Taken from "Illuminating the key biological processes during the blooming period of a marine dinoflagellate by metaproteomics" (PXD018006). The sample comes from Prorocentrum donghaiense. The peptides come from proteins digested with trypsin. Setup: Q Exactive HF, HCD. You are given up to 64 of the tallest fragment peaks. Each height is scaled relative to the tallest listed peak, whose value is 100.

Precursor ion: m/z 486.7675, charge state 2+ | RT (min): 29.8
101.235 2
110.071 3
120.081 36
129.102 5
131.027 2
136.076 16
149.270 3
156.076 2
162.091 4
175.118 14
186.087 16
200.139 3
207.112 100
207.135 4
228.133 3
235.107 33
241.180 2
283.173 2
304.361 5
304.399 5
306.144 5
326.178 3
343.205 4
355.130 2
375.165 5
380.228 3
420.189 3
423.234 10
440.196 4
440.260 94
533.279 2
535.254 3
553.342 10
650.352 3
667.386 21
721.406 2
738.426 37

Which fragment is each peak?
207.112: a2; 440.260: y4; 738.426: y7; 120.081: imm. F; 235.107: b2; 667.386: y6; 186.087: int. AN; 175.118: y1; 553.342: y5; 423.234: y4-NH3; 306.144: b3; 343.205: y3; 420.189: b4; 650.352: y6-NH3; 200.139: int. NL-CO; 326.178: y3-NH3; 228.133: int. NL; 721.406: y7-NH3; 533.279: b5

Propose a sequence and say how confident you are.
SFANLPPAR
Estimated confidence: 0.99

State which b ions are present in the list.
b2, b3, b4 and b5.

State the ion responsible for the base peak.
The ion a2 gives the peak at m/z 207.112; it corresponds to the first 2 residues (SF), charge 1+, minus CO.